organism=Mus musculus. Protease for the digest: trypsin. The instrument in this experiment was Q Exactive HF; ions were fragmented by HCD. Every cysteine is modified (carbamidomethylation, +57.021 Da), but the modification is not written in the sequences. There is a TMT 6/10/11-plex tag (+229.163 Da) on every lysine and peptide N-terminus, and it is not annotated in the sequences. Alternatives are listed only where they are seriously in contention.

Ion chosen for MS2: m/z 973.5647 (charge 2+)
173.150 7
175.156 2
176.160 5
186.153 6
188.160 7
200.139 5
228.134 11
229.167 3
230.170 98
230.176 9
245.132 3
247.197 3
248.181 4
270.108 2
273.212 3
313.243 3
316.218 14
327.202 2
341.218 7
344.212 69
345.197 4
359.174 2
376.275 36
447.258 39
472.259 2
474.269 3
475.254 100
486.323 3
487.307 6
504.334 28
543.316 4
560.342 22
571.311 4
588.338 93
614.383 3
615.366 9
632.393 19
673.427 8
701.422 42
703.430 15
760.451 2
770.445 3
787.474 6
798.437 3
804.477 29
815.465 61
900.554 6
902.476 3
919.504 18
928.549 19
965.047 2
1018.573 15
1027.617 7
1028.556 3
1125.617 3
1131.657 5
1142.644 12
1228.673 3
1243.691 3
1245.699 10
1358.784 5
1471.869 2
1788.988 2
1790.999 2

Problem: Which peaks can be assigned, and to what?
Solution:
376.275	y1 +K
504.334	y2 +Q
632.393	y3 +Q
703.430	y4 +A
804.477	y5 +T
919.504	y6 +D
1018.573	y7 +V
1131.657	y8 +I
1245.699	y9 +N
1358.784	y10 +I
1471.869	y11 +L
344.212	b1 +N
475.254	b2 +M
588.338	b3 +L
701.422	b4 +I
815.465	b5 +N
928.549	b6 +I
1027.617	b7 +V
1142.644	b8 +D
1243.691	b9 +T
486.323	y2-H2O
487.307	y2-NH3
614.383	y3-H2O
615.366	y3-NH3
902.476	y6-NH3
1228.673	y9-NH3
571.311	b3-NH3
798.437	b5-NH3
1125.617	b8-NH3
316.218	a1
447.258	a2
560.342	a3
673.427	a4
787.474	a5
900.554	a6
965.047	parent-NH3 2+
200.139	internal-IN-CO
228.134	internal-IN
245.132	internal-ML
327.202	internal-NIV
341.218	internal-LIN
472.259	internal-MLIN
230.170	whole tag

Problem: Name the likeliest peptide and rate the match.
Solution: {"NMLINIVDTAQQK": "very strong"}

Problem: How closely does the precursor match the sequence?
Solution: Calc. m/z 973.5609, error +3.9 ppm.